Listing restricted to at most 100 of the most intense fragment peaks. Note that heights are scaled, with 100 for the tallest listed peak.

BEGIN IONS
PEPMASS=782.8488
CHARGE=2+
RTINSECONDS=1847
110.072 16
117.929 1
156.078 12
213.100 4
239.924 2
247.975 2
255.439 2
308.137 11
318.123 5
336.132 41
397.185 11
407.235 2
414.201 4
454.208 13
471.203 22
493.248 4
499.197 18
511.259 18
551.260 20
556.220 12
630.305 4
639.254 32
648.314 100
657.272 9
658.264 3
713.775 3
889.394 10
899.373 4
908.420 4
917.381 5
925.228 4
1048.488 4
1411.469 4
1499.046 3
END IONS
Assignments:
648.314: y_7
336.132: b_3
639.254: b_6-H2O
471.203: a_4
551.260: y_6
499.197: b_4
110.072: imm H
454.208: y_5
556.220: b_5
156.078: y_1
308.137: a_3
397.185: y_4
889.394: a_8
657.272: b_6
318.123: b_3-H2O
917.381: b_8
630.305: y_7-H2O
213.100: y_2
1048.488: y_11-H2O
899.373: b_8-H2O
Candidates:
- [Gln->pyro-Glu]-QSHYGTPYPPGPSGH (0.99)
Mods: cyclisation to pyroglutamate on the N-terminus

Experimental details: Sample species: Homo sapiens. Peptide fragmentation: HCD.